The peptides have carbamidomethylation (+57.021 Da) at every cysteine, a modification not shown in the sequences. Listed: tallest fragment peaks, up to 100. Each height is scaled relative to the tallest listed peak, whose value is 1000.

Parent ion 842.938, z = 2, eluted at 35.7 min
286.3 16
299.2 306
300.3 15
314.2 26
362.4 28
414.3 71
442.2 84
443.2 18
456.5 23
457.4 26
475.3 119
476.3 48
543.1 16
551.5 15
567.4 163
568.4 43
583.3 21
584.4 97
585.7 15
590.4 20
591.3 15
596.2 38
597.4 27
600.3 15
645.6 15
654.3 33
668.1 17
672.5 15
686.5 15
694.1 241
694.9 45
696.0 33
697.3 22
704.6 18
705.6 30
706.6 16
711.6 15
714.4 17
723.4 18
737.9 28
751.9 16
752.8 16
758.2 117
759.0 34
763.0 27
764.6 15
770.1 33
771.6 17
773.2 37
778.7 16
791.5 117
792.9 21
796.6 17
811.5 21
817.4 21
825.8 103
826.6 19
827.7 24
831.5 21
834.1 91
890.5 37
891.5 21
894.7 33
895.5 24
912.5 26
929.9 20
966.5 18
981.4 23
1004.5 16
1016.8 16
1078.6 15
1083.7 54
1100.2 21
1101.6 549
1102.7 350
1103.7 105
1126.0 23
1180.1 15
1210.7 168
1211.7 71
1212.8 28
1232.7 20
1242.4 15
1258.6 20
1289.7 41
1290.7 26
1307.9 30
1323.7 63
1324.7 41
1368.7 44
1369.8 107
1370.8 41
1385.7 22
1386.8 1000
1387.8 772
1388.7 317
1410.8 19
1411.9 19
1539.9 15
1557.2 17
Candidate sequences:
  K(ac)KPGMPNVSNDLSQK (85%)
  KK(ac)PGMPNVSNDLSQK (15%)
Modifications: acetylation on K1; Chemical formula: C71H121N21O24S; Monoisotopic mass: 1683.8614 Da; Explained intensity: 71%; From protein: Histone acetyltransferase p300 (EP300, Q09472); Location: 1569-1583; Organism: Homo sapiens
Peaks accounted for (top candidate):
y13: 1386.8
y13 iso1: 1387.8
y10: 1101.6
y10 iso1: 1102.7
b2: 299.2
y13++: 694.1
b11: 1210.7
b5-NH3: 567.4
y4: 475.3
y14++: 758.2
y7: 791.5
y13-NH3: 1369.8
b5: 584.4
prec-H2O++: 834.1
b11 iso1: 1211.7
b12: 1323.7
y10-H2O: 1083.7
y4 iso1: 476.3
y13-H2O: 1368.7
b5-NH3 iso1: 568.4
y12: 1289.7
b12 iso1: 1324.7
y13-NH3 iso1: 1370.8
y8: 890.5
b8: 894.7
y3: 362.4
y4-H2O: 457.4
y12 iso1: 1290.7
b8 iso1: 895.5
y8 iso1: 891.5
y11: 1232.7

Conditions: Digested with trypsin. Data were collected with CID fragmentation on LTQ Orbitrap Elite. MS2 resolution: low (0.5 m/z tolerance).